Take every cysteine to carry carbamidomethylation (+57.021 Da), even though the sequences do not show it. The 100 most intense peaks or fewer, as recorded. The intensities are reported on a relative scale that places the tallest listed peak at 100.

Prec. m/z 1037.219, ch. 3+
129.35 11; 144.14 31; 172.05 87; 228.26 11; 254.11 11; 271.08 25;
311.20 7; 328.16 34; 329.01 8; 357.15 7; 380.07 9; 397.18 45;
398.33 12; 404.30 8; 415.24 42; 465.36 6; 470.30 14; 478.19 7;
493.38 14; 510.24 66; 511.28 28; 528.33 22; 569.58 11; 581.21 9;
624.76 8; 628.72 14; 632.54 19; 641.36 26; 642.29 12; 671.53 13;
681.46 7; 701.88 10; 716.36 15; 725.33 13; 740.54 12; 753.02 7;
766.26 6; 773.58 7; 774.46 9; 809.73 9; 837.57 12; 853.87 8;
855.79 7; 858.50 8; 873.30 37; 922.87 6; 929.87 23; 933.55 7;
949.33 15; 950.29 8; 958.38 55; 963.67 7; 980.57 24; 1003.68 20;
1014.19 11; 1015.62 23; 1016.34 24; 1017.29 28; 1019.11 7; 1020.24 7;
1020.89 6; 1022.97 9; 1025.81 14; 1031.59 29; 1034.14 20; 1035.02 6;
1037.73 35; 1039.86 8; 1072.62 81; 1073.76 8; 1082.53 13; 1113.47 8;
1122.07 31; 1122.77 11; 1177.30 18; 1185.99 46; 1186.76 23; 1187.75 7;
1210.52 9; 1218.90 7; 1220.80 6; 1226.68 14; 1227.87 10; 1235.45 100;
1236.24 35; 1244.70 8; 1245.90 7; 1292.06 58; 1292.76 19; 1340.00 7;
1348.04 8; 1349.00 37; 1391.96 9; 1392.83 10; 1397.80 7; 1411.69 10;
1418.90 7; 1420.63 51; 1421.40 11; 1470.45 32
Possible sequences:
  (carb)-QVGSLIVQVLDGIAEKGDGGDAAVEAAVKEK [probable, 90%]
Formula: C133H225N37O48 | Explained intensity: 50% | Bond coverage: 14 of 30 | Protein match: Serine hydroxymethyltransferase (glyA, A9VYW6) | Location: 392-422 | Species: Methylorubrum extorquens | Measured neutral mass: 3108.635 Da | Residues whose order the peaks leave open: V9-D11, I13-A14, E15-D18, G19-V24, E25-V28, K29-K31
Peak labels: 1235.45: y25^2+; 172.05: b1; 510.24: b5-H2O; 1292.06: y26^2+; 958.38: y20^2+; 1420.63: y29^2+; 1185.99: y24^2+; 397.18: b4-H2O; 415.24: b4; 873.30: y18^2+ or y8; 328.16: b3; 144.14: a1; 1122.07: y23^2+; 1031.59: parent-H2O^3+; 641.36: b6; 271.08: b2; 1015.62: y10 or y21^2+; 929.87: y19^2+; 528.33: b5; 837.57: y17^2+; 740.54: b7; 398.33: b4-H2O iso1; 642.29: b6 iso1; 254.11: b2-NH3; 774.46: y7; 1391.96: y28^2+; 404.30: y3; 1244.70: y13; 311.20: b3-NH3; 1245.90: y13 iso1; 1418.90: b14-H2O; 933.55: b18^2+

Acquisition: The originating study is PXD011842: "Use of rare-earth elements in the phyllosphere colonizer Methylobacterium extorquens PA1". The sample was sourced from Methylorubrum extorquens PA1. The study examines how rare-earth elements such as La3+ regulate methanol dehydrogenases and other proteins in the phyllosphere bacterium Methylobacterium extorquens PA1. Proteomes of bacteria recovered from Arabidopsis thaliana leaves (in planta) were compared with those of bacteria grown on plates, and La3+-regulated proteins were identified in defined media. Conditions of this sample: strain: PA1; material: bacterial cells. The proteins were cleaved with trypsin. MS/MS on Orbitrap Fusion, fragmentation by HCD. Low-resolution MS/MS; allow 0.5 m/z on fragment masses.